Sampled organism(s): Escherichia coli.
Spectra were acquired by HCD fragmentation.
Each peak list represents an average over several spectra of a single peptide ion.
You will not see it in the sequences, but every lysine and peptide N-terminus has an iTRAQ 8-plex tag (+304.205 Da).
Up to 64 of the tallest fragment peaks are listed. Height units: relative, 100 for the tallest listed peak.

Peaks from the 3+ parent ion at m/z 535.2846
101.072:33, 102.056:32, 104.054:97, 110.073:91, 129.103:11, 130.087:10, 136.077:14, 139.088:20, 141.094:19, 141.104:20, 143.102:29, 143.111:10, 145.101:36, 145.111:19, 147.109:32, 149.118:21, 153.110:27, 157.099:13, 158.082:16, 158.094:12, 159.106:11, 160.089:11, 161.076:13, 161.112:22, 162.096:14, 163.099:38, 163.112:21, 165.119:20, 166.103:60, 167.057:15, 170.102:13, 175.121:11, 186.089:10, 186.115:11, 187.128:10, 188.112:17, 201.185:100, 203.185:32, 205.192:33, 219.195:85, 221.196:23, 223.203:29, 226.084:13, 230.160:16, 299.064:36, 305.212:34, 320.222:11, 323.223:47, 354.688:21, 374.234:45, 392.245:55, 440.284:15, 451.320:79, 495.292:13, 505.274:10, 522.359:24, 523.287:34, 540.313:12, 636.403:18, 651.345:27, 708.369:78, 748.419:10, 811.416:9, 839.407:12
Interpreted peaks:
y1	451.320
y2	522.359
y3	636.403
b1	392.245
b2	523.287
b3	651.345
b4	708.369
b5	839.407
y4-NH3	748.419
b2-H2O	505.274
a2	495.292
a5	811.416
Q immonium	101.072
E immonium	102.056
M immonium	104.054
intact tag	305.212
Hits:
  SMQGMENAK (confidence 99%)
Modified residues: only the fixed ones
Matched intensity: 32%
Bonds covered: 8 of 8